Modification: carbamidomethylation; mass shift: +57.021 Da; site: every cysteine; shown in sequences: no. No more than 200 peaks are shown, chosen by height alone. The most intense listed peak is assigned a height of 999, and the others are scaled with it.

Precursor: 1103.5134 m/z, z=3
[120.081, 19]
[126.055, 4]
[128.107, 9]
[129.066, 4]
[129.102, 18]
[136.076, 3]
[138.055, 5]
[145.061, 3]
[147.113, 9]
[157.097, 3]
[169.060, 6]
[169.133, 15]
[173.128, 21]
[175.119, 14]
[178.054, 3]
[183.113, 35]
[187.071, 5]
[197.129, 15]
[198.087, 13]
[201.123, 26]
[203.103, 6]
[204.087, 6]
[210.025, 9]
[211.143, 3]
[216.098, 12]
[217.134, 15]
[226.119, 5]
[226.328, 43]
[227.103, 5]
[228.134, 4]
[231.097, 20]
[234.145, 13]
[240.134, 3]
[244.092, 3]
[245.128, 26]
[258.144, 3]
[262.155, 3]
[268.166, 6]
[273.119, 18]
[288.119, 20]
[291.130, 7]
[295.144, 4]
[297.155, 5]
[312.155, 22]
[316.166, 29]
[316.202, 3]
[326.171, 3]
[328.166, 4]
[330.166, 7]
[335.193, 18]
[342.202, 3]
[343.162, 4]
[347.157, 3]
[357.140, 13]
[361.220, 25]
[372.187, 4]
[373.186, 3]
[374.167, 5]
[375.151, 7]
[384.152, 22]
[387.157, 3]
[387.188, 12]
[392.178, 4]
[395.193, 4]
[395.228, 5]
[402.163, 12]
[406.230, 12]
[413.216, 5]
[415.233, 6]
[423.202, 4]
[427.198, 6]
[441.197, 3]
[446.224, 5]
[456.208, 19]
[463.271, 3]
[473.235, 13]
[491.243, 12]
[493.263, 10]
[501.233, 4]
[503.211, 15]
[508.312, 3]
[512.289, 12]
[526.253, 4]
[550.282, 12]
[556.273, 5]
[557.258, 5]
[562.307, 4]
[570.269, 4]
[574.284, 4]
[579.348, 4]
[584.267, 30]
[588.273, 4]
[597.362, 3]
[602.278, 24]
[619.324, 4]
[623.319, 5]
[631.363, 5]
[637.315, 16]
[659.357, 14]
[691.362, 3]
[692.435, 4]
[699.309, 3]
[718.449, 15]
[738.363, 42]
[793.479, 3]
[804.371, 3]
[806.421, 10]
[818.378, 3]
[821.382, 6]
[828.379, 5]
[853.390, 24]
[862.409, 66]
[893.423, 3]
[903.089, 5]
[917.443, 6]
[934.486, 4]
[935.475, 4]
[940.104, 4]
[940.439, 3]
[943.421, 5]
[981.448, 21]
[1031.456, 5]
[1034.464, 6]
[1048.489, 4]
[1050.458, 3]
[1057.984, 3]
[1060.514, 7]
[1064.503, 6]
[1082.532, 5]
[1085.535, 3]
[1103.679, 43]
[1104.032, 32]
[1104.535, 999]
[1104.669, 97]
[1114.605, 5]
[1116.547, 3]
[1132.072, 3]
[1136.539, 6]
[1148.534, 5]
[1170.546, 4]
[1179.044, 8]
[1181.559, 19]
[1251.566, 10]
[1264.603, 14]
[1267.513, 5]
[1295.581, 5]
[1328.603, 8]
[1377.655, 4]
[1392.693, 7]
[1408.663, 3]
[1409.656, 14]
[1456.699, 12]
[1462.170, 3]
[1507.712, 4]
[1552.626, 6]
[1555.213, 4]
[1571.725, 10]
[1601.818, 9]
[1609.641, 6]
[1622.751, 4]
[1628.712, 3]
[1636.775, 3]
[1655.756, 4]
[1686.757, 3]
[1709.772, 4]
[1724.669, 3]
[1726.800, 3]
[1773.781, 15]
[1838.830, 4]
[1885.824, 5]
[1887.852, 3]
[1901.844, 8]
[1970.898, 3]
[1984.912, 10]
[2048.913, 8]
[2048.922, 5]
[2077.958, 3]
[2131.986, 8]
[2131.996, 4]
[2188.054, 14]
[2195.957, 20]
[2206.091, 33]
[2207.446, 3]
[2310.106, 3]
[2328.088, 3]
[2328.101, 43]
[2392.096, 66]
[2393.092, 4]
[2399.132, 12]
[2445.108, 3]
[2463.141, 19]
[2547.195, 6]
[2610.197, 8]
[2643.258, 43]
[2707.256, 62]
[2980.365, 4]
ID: VTEGSQPFAPVFFQSDDKM(+15.99)SLQDTSGSATSK, confident
Molecular formula: C142H218N36O53S
Monoisotopic mass: 3307.5191 Da
Precursor mass error: -0.2 ppm
Share of listed intensity explained: 37%
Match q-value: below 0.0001
From protein: Microtubule-associated protein 2 (Map2, P15146)
Precursor neutral mass: 3307.518 Da
Order not shown by the fragments: V1-T2, S5-Q6, P10-F12, S20-L21
Peak labels:
imm(F) 120.081
y1-H2O 129.102
int(GS) 145.061
y1 147.113
int(EG-H2O) 169.060
int(PV-CO) 169.133
a2 173.128
b2-H2O 183.113
int(EG) 187.071
int(PV) 197.129
int(SQ-H2O) 198.087
b2 201.123
int(TE-CO) 203.103
int(SQ) 216.098
int(PF-CO) 217.134
int(QP) 226.119
int(TE) 231.097
y2 234.145
int(QD) 244.092
int(PF) 245.128
int(APV) 268.166
int(GSQ) 273.119
int(TEG) 288.119
int(FF) 295.144
b3-H2O 312.155
int(PFA) 316.166
b3 330.166
y3 335.193
int(SATS) 347.157
int(QPF) 373.186
int(TEGS) 375.151
b4 387.188
int(EGSQ) 402.163
y4 406.230
int(PFAP) 413.216
int(FAPV) 415.233
int(FFQ) 423.202
y9^2 427.198
b5-H2O 456.208
y5 493.263
int(PFAPV) 512.289
y6 550.282
a6 574.284
b6-H2O 584.267
b6 602.278
int(PVFFQ) 619.324
y7 637.315
int(PFAPVF) 659.357
y8 738.363
y9 853.390
b9 917.443
y10 981.448
y12 1181.559
y13-CH4SO 1264.603
y13 1328.603
y14-CH4SO 1392.693
y26-NH3^2 1409.656
y14 1456.699
y15 1571.725
y16-CH4SO 1622.751
y16 1686.757
y17-CH4SO 1709.772
y17 1773.781
y18 1901.844
y19-CH4SO 1984.912
y19 2048.913
y20-CH4SO 2131.986
b21 2328.101
y22 2392.096
y22 M+1 2393.092
y23-CH4SO 2399.132
y23-H2O 2445.108
y23 2463.141
y24 2610.197
y25-CH4SO 2643.258
y25 2707.256

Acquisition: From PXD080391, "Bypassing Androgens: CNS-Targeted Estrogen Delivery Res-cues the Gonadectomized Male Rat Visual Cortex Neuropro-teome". Biological source: Rattus norvegicus. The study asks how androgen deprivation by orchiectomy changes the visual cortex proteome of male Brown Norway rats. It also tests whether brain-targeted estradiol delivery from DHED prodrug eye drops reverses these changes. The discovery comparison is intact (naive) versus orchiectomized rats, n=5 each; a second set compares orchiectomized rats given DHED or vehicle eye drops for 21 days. Experimental condition: strain: Brown Norway; material: visual cortex. Cleaved with trypsin. Instrument of acquisition: Orbitrap Exploris 480.